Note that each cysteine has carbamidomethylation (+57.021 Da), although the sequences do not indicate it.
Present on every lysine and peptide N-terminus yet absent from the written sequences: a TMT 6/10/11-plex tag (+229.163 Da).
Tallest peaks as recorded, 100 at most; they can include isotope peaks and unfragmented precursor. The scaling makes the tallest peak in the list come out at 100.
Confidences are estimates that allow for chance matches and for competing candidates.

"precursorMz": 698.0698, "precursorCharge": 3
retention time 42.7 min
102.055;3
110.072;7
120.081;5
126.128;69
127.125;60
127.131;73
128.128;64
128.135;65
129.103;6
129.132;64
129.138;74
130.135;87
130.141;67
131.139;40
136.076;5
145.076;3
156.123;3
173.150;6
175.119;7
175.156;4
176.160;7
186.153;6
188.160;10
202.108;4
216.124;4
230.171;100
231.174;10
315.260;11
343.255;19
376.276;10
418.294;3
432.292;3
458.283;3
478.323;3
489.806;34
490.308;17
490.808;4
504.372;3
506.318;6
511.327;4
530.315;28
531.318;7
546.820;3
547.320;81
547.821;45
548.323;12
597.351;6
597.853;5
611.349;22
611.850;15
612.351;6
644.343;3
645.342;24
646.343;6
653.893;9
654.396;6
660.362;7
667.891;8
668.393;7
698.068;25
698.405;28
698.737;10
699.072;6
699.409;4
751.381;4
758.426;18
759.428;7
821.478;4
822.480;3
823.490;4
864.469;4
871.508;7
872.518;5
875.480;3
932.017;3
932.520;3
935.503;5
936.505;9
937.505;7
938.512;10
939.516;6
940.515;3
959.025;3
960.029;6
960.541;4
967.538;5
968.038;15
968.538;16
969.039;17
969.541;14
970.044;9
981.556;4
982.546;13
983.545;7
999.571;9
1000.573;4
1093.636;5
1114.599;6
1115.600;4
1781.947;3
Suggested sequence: LYKDDQLLDD(-18.01)GK
Confidence in the match: very likely
Not ruled out: none found
Modifications: dehydration on D10; Elemental formula: C86[13C]12H157N18[15N]3O28; Calculated mass: 2091.1821 Da; Precursor mass error: +2.6 ppm; Explained intensity: 82%; Protein: Elongin-B (Elob, P62869); Position in protein: 44-55; Organism: Mus musculus; Neutral mass: 2091.188 Da; Residues the ladder does not order: D10-G11
Matched peaks: reporter ion at 126.128 | reporter ion at 127.125 | reporter ion at 127.131 | reporter ion at 128.128 | reporter ion at 128.135 | reporter ion at 129.132 | reporter ion at 129.138 | reporter ion at 130.135 | reporter ion at 130.141 | reporter ion at 131.139 | imm(Y) at 136.076 | tag ion at 230.171 | tag ion 13C at 231.174 | a1 at 315.260 | b1 at 343.255 | y1 at 376.276 | b3²⁺ at 432.292 | a2 at 478.323 | b4²⁺ at 489.806 | b4²⁺ 13C at 490.308 | b4²⁺ 13C2 at 490.808 | b2 at 506.318 | y3 at 530.315 | y3 13C at 531.318 | b5²⁺ at 547.320 | b5²⁺ 13C at 547.821 | b5²⁺ 13C2 at 548.323 | b6²⁺ at 611.349 | b6²⁺ 13C at 611.850 | b6²⁺ 13C2 at 612.351 | y4 at 645.342 | y4 13C at 646.343 | b7²⁺ at 667.891 | b7²⁺ 13C at 668.393 | prec³⁺ at 698.068 | prec³⁺ 13C at 698.405 | prec³⁺ 13C2 at 698.737 | prec³⁺ 13C3 at 699.072 | int(YKDD) at 751.381 | y5 at 758.426 | y5 13C at 759.428 | y6 at 871.508 | y6 13C at 872.518 | y11²⁺ at 875.480 | y7-H2O at 981.556 | y7-NH3 at 982.546 | y7-NH3 13C at 983.545 | y7 at 999.571 | y7 13C at 1000.573 | b5 at 1093.636 | y8 at 1114.599 | y8 13C at 1115.600

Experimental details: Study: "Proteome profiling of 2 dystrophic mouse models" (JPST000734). Material from Mus musculus was analysed. Cleaved with trypsin. The peptide ions were fragmented by HCD; the mass spectrometer was Q Exactive.